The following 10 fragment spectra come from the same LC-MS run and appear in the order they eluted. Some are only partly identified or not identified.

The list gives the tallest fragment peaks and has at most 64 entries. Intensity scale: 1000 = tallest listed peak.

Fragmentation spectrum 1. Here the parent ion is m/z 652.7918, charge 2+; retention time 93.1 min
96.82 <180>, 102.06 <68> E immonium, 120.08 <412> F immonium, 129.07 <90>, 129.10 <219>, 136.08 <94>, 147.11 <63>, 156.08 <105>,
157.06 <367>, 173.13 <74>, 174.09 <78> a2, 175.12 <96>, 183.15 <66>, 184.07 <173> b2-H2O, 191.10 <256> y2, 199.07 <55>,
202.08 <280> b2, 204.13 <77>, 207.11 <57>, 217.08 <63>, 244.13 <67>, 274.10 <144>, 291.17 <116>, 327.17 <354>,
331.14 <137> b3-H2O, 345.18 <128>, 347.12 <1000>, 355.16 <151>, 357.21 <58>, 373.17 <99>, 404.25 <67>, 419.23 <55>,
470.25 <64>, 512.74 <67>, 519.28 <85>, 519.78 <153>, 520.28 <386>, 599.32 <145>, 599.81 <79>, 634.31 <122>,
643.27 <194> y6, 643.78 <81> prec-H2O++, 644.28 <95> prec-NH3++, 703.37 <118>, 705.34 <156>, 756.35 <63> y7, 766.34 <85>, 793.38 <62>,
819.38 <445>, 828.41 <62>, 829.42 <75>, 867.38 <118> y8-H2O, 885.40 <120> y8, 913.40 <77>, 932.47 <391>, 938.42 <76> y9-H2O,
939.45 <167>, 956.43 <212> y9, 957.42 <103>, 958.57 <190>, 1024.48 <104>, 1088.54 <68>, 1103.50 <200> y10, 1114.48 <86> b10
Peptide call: [Carbamidomethyl]-GSFAELHEGETA
Estimated confidence: 0.70
Next best: none found

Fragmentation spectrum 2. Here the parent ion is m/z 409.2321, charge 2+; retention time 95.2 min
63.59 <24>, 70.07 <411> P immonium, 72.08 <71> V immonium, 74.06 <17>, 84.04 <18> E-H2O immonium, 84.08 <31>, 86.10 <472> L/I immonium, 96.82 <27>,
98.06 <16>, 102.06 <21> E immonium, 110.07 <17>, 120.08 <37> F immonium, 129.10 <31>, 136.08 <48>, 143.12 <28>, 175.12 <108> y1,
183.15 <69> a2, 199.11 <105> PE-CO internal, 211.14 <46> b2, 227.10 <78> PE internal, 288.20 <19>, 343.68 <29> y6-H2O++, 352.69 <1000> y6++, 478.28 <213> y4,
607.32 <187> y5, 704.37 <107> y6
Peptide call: LPEGFVR
Estimated confidence: 0.95
Next best: none found

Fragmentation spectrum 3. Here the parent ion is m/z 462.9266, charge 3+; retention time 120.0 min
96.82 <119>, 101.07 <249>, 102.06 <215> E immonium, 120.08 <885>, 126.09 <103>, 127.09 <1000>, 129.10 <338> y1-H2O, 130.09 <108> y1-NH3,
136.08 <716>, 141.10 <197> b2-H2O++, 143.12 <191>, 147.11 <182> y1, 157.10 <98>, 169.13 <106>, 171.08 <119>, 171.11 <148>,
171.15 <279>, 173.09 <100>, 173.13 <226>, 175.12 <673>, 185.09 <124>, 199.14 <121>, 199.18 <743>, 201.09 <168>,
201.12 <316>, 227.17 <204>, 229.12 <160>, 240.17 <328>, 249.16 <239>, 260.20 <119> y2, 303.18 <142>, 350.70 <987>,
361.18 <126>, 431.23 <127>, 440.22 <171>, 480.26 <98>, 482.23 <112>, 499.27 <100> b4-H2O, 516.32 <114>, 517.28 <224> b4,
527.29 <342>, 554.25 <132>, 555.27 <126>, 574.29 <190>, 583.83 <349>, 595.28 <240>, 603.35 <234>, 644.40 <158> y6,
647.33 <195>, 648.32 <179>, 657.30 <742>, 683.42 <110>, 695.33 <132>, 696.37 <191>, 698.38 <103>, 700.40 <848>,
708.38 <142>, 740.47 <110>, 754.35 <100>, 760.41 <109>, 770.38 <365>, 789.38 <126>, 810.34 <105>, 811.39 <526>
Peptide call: [Carbamidomethyl]-KLMSPEAEAILK
Estimated confidence: 0.15
Next best: KLM[Carbamidomethyl]SPEAEAILK, 0.15; K[Carbamidomethyl]LMSPEAEAILK, 0.10
Same sequence; the site is what is uncertain.

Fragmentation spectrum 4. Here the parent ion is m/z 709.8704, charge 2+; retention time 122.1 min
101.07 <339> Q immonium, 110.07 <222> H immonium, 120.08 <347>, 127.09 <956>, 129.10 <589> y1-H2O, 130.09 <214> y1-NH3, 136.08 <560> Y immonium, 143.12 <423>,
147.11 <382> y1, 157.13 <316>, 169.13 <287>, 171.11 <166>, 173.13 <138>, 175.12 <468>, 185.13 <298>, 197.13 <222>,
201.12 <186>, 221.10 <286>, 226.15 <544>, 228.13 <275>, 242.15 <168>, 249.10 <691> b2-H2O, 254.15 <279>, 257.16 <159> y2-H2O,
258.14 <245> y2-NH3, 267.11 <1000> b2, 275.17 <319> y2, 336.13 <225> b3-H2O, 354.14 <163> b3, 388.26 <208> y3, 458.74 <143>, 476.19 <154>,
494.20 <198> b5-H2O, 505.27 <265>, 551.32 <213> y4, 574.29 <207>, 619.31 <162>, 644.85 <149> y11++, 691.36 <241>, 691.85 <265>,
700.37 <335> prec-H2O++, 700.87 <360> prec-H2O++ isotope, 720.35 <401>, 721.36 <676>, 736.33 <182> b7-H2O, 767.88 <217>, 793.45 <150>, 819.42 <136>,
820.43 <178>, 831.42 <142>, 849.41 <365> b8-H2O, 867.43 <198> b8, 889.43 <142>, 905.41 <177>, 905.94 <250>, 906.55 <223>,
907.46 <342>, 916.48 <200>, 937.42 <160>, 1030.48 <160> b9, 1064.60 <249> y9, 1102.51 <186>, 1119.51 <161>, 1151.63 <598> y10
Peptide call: EHSSALELYIQK selected as M+1
Estimated confidence: 0.99
Next best: none found

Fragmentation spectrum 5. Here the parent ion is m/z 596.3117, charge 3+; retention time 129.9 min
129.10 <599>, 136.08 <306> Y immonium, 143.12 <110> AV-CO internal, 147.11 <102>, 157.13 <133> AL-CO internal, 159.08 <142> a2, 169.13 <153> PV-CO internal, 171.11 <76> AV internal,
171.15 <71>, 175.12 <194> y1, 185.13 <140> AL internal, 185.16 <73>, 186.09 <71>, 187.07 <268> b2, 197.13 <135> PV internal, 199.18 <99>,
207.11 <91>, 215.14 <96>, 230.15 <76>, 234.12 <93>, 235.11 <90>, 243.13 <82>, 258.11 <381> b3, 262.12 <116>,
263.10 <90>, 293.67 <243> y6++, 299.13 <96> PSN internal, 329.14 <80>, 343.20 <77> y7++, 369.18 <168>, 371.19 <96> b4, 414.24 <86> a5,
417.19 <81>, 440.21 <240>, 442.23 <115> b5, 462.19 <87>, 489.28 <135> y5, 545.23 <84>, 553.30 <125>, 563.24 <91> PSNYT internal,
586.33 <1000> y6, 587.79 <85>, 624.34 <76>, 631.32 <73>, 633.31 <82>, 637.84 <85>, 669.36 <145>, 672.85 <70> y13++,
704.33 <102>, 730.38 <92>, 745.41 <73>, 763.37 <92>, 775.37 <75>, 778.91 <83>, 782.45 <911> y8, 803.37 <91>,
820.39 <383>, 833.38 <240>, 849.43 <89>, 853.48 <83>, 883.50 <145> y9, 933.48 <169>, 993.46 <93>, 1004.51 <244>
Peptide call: GEALAPSNYTPVPSAVGR selected as M+1
Estimated confidence: 0.99
Next best: none found

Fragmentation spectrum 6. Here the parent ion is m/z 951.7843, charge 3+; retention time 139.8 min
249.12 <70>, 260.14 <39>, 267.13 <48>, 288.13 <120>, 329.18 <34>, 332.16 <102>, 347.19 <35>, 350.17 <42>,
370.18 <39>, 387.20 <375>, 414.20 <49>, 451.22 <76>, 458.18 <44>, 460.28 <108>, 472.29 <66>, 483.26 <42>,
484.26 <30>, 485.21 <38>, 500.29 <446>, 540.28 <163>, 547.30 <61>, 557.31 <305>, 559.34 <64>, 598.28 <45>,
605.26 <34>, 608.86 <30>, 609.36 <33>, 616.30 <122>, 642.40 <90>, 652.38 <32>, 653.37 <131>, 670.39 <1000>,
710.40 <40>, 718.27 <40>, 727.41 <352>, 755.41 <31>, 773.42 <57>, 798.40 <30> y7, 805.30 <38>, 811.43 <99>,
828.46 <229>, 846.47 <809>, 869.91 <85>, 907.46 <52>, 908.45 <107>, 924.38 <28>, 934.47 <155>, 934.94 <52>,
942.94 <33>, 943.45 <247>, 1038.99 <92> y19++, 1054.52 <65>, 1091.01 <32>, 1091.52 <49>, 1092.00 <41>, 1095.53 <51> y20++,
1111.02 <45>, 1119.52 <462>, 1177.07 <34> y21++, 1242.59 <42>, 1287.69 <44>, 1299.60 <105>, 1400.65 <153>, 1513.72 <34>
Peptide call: VTGDQYISAEQVNAFC[Carbamidomethyl]GSKPEPE[Carbamidomethyl]AAK
Estimated confidence: 0.15
Next best: VTGDQYISAEQVNAFC[Carbamidomethyl]GSKPE[Carbamidomethyl]PEAAK, 0.15
Same sequence; the site is what is uncertain.

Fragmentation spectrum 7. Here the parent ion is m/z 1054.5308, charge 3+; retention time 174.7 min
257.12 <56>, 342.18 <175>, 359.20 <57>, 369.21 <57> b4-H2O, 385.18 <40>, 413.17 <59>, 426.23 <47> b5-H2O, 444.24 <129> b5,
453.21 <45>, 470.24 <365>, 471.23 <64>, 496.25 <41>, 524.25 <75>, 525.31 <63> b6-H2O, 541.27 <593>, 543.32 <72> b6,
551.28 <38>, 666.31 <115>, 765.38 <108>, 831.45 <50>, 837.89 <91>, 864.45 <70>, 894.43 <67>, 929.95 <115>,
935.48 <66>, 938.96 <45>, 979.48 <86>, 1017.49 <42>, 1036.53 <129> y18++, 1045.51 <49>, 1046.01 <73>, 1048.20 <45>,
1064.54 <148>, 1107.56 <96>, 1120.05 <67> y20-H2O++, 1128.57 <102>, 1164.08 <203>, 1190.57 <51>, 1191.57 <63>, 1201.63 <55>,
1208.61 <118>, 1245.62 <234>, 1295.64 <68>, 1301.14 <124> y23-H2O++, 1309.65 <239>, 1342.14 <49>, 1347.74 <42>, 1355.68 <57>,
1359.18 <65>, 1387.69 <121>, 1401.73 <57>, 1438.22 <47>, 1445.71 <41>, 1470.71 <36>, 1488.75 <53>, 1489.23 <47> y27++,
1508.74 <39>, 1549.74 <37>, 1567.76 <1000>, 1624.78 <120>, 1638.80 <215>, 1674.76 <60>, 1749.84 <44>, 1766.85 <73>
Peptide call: ALTTGVQYAQGLVALGGDDEQLEK[Carboxymethyl]DNNKR
Estimated confidence: 0.15
Next best: ALTTGVQYAQGLVALGGDDEQLEKDNNK[Carboxymethyl]R, 0.15
Same sequence; the site is what is uncertain.

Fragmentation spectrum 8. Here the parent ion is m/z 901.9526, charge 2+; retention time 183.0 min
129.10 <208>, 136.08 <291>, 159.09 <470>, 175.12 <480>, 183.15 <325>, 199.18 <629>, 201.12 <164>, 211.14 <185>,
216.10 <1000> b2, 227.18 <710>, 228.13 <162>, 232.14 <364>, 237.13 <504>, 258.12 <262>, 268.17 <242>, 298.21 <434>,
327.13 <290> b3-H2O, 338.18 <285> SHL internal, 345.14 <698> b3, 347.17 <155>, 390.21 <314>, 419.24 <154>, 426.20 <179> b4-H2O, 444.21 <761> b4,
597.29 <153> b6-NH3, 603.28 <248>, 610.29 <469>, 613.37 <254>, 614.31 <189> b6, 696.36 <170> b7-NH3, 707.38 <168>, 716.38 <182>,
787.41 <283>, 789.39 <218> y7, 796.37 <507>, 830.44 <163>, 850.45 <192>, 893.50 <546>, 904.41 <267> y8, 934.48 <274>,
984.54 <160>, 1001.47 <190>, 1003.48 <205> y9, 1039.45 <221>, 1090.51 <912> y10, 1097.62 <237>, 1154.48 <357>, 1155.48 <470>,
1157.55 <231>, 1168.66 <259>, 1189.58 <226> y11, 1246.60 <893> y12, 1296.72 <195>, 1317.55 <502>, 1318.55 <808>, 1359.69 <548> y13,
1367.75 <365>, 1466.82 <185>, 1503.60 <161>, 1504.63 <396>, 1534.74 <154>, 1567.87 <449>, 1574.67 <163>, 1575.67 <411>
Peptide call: NTEVLGVSVDSQFSHLA
Estimated confidence: 0.99
Next best: none found

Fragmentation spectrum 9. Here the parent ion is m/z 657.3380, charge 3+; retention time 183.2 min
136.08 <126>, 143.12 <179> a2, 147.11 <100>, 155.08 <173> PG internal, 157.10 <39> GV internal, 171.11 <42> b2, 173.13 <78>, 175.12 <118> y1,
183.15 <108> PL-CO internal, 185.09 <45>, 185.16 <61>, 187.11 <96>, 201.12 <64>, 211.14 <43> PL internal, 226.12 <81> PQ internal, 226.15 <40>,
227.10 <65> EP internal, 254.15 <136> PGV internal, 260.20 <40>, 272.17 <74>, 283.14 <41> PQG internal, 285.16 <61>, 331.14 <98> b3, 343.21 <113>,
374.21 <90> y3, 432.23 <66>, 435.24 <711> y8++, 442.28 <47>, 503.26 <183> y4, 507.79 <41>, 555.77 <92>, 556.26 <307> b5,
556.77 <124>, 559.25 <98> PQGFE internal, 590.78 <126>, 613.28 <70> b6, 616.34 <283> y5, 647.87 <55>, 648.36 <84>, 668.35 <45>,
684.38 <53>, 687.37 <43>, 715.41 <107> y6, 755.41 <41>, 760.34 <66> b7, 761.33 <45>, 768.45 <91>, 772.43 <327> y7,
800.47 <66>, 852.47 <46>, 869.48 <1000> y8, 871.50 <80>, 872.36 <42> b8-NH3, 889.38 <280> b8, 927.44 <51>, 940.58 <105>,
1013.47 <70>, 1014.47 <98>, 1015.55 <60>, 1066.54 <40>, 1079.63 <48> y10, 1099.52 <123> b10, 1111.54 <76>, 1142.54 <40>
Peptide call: IGC[Carbamidomethyl]PQGFEPLPGVLEQAR selected as M+2
Estimated confidence: 0.99
Next best: none found

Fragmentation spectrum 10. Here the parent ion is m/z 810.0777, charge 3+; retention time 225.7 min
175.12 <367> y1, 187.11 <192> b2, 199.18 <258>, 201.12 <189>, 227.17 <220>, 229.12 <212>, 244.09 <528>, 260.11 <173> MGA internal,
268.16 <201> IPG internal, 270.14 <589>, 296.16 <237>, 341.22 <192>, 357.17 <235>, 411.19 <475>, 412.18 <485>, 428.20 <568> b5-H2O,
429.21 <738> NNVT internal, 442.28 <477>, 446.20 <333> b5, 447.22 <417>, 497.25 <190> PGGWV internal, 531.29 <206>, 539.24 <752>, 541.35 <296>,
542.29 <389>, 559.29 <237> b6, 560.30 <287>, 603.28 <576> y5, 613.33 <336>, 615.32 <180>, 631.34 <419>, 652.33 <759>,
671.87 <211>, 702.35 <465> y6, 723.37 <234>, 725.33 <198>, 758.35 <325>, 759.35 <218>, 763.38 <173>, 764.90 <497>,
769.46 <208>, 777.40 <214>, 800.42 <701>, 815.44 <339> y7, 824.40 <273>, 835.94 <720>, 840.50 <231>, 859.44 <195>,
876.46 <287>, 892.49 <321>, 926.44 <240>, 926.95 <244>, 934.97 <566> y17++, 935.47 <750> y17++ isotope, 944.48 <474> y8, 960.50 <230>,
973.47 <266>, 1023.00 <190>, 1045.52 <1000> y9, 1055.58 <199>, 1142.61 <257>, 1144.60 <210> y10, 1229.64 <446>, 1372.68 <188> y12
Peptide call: SVMGAIPGGWVNNVTELVNQGER selected as M+1
Estimated confidence: 0.99
Next best: none found

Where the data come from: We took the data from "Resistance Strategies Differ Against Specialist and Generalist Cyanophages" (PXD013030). Sample conditions: organism: Synechococcus; treatment: uninfected. The digestion used trypsin. Run on Q Exactive, fragmented with HCD.